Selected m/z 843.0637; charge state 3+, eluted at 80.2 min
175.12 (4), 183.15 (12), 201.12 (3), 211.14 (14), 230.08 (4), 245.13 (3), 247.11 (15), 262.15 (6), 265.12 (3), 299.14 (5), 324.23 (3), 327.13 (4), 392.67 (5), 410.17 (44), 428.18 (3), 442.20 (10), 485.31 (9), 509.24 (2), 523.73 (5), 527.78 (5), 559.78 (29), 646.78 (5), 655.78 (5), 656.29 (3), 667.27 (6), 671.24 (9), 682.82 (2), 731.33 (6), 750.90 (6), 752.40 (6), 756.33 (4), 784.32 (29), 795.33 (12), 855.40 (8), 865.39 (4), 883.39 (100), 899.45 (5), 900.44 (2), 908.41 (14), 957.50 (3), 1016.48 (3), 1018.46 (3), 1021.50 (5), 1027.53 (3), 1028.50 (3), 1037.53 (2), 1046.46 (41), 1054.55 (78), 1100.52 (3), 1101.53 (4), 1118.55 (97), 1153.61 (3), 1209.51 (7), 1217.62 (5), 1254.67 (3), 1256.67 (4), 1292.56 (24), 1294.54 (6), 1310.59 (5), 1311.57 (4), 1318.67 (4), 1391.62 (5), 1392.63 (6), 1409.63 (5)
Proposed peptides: {"HGW[Dioxidation]EELVYYTVPLIQEM[Oxidation]ESR": 0.85}
Calculated mass: 2526.1737 Da
Matched intensity: 83%
Bonds covered: 13 of 19
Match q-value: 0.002
Neutral mass: 2526.169 Da
Order taken from the database: H1-E5, E16-E18
Peak assignments: 883.39 = b7; 1118.55 = y9; 1054.55 = y9-CH4SO; 1046.46 = b8; 784.32 = b6; 559.78 = y9^2+; 1292.56 = b10-H2O; 247.11 = internal-YT-H2O; 908.41 = y7; 211.14 = internal-PL; 183.15 = internal-PL-CO; 795.33 = y6; 442.20 = b7^2+; 671.24 = b5; 855.40 = a7; 1209.51 = b9; 731.33 = y6-CH4SO; 667.27 = y5; 262.15 = y2; 1392.63 = b11-H2O isotope; 299.14 = internal-YY-CO; 1217.62 = y10; 1391.62 = b11-H2O; 646.78 = b10-H2O^2+; 523.73 = b8^2+; 655.78 = b10^2+; 392.67 = b6^2+; 1021.50 = y8; 527.78 = y9-CH4SO^2+; 1409.63 = b11; 865.39 = b7-H2O; 175.12 = y1; 1318.67 = y11; 756.33 = a6; 327.13 = internal-YY; 1254.67 = y11-CH4SO; 201.12 = internal-TV; 1018.46 = a8; 957.50 = y8-CH4SO; 324.23 = internal-PLI; 265.12 = internal-YT; 245.13 = y2-NH3

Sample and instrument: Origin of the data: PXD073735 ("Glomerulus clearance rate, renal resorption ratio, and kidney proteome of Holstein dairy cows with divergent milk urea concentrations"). The sample was sourced from Bos taurus. The sample: strain: German Holstein; material: kidney cortex and medulla; medium: total mixed ration, 15% crude protein. Proteins were proteolysed with trypsin. Instrument used: Q Exactive HF.